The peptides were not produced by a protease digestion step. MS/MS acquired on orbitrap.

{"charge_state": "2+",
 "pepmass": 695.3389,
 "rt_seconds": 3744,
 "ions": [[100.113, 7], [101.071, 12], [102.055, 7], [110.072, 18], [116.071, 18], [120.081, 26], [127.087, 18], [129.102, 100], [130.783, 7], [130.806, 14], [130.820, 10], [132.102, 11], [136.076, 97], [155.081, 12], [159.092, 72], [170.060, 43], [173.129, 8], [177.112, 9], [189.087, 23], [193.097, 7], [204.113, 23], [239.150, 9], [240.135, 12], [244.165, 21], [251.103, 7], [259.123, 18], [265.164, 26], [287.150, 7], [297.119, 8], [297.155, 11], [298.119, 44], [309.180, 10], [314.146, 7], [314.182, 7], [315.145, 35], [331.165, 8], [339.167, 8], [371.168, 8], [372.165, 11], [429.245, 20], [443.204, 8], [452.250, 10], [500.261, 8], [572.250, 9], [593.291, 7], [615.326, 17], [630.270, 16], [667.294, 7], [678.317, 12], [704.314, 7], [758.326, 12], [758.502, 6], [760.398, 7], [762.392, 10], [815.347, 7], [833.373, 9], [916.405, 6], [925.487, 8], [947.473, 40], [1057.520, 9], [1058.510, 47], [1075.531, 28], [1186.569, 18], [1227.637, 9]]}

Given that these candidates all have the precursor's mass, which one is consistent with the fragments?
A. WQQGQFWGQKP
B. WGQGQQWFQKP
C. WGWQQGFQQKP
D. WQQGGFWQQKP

A.

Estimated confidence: 0.99
Peaks accounted for: W immonium at 159.092, y9-NH3 at 1058.510, b2-NH3 at 298.119, y8 at 947.473, b2 at 315.145, y9 at 1075.531, F immonium at 120.081, y2 at 244.165, y4 at 429.245, y10-NH3 at 1186.569, y1 at 116.071, y5 at 615.326, Q immonium at 101.071, b6-NH3 at 758.326, int(WGQ) at 372.165, y6 at 762.392, int(WGQK) at 500.261, b3 at 443.204, int(QQG) at 314.146, int(GQK) at 314.182, a2 at 287.150